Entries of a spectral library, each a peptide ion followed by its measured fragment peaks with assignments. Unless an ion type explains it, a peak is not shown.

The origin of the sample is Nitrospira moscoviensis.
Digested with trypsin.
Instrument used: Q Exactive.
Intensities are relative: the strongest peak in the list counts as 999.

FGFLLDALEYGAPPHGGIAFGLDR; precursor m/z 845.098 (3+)
```text
1) 175.118: I = 262 = y1
2) 177.101: I = 77 = a2
3) 185.127: I = 58 = int AL
4) 187.070: I = 40 = int DA
5) 205.096: I = 258 = b2
6) 215.138: I = 44 = int LE-28
7) 226.118: I = 55 = int GAP
8) 229.116: I = 79 = int LD
9) 233.163: I = 102 = int FL-28
10) 235.118: I = 58 = int PH
11) 243.133: I = 53 = int LE
12) 261.159: I = 92 = int FL
13) 290.145: I = 38 = y2
14) 300.154: I = 163 = int LDA
15) 318.180: I = 184 = int GFL
16) 342.202: I = 46 = int LLD
17) 352.164: I = 453 = b3
18) 413.236: I = 48 = int LLDA
19) 429.198: I = 55 = int DALE
20) 437.254: I = 145 = a4
21) 460.247: I = 41 = y4
22) 465.248: I = 87 = b4
23) 521.773: I = 358 = y10^2+
24) 561.298: I = 60 = y11-18^2+
25) 570.296: I = 117 = y11^2+
26) 607.318: I = 52 = y5
27) 618.825: I = 999 = y12^2+
28) 678.351: I = 104 = y6
29) 764.388: I = 116 = b7
30) 848.459: I = 97 = y8
31) 885.453: I = 42 = y17^2+
32) 905.478: I = 289 = y9
33) 920.972: I = 38 = y18^2+
34) 978.476: I = 43 = y19^2+
35) 1042.537: I = 140 = y10
36) 1139.591: I = 256 = y11
37) 1218.625: I = 43 = y12-18
38) 1219.619: I = 51 = y12-17
39) 1236.643: I = 558 = y12
40) 1307.674: I = 45 = y13
41) 1364.702: I = 169 = y14
42) 1527.761: I = 75 = y15
43) 1528.775: I = 80 = y15 iso1
44) 1656.804: I = 36 = y16
45) 1657.816: I = 43 = y16 iso1
```
Confidence in the match: 0.99

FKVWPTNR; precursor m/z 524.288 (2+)
```text
1) 84.081: I = 242 = imm. K-17
2) 120.080: I = 249 = imm. F
3) 175.119: I = 201 = y1
4) 276.170: I = 321 = b2
5) 375.239: I = 331 = b3
6) 470.234: I = 196 = y4-17
7) 487.263: I = 869 = y4
8) 673.336: I = 560 = y5
9) 772.404: I = 999 = y6
```
Confidence in the match: 0.99

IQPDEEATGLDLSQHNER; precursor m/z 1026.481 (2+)
```text
1) 175.118: I = 456 = y1
2) 213.086: I = 375 = int PD
3) 225.122: I = 342 = b2-17
4) 242.149: I = 536 = b2
5) 342.128: I = 592 = int PDE
6) 374.118: I = 239 = int DEE
7) 418.205: I = 396 = y3
8) 471.171: I = 740 = int PDEE
9) 542.207: I = 490 = int PDEEA
10) 555.263: I = 607 = y4
11) 770.355: I = 480 = y6
12) 883.431: I = 999 = y7
13) 896.904: I = 269 = y16-18^2+
14) 905.915: I = 788 = y16^2+
15) 998.456: I = 541 = y8
16) 1111.531: I = 246 = y9
17) 1151.543: I = 254 = y10-17
18) 1168.562: I = 844 = y10
19) 1269.598: I = 947 = y11
20) 1340.645: I = 729 = y12
21) 1469.695: I = 268 = y13
22) 1810.813: I = 725 = y16
23) 1811.806: I = 891 = y16 iso1
```
Confidence in the match: 0.99

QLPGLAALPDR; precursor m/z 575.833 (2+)
```text
1) 84.045: I = 168 = imm. Q-17
2) 86.097: I = 999 = imm. L/I
3) 101.071: I = 116 = a1
4) 143.117: I = 108 = int GL-28
5) 155.081: I = 321 = int PG
6) 171.113: I = 87 = int GL
7) 175.118: I = 424 = y1
8) 214.154: I = 579 = a2
9) 224.138: I = 174 = b2-18
10) 242.149: I = 171 = b2
11) 268.165: I = 135 = int LPG
12) 387.197: I = 226 = y3
13) 410.237: I = 146 = int PGLAA
14) 455.258: I = 142 = y9^2+
15) 500.287: I = 110 = y4
16) 571.319: I = 172 = y5
17) 642.355: I = 385 = y6
18) 909.508: I = 719 = y9
```
Confidence in the match: 0.99

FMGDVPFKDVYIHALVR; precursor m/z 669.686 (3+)
```text
1) 157.132: I = 223 = int AL-28
2) 158.095: I = 194 = y1-17
3) 169.132: I = 108 = int VP-28
4) 175.118: I = 574 = y1
5) 185.128: I = 167 = int AL
6) 197.126: I = 103 = int VP
7) 217.133: I = 448 = int PF-28
8) 245.128: I = 294 = int PF
9) 251.120: I = 999 = a2
10) 272.122: I = 174 = int GDV
11) 276.170: I = 110 = int FK
12) 279.115: I = 231 = b2
13) 298.185: I = 379 = y5^2+
14) 304.096: I = 275 = int MGD
15) 373.224: I = 185 = int PFK
16) 387.272: I = 172 = y3
17) 451.164: I = 242 = b4
18) 458.306: I = 471 = y4
19) 488.251: I = 183 = int PFKD
20) 578.346: I = 97 = y5-17
21) 587.318: I = 144 = int PFKDV
22) 595.363: I = 612 = y5
23) 607.355: I = 283 = y10^2+
24) 680.893: I = 113 = y11^2+
25) 708.443: I = 379 = y6
26) 729.415: I = 589 = y12^2+
27) 750.377: I = 201 = int PFKDVY
28) 778.945: I = 140 = y13^2+
29) 864.962: I = 90 = y15^2+
30) 865.471: I = 140 = y15^2+ iso1
31) 871.510: I = 511 = y7
32) 930.481: I = 83 = y16^2+
33) 970.578: I = 357 = y8
34) 1085.605: I = 520 = y9
35) 1213.699: I = 254 = y10
36) 1360.768: I = 192 = y11
37) 1457.826: I = 217 = y12
```
Confidence in the match: 0.99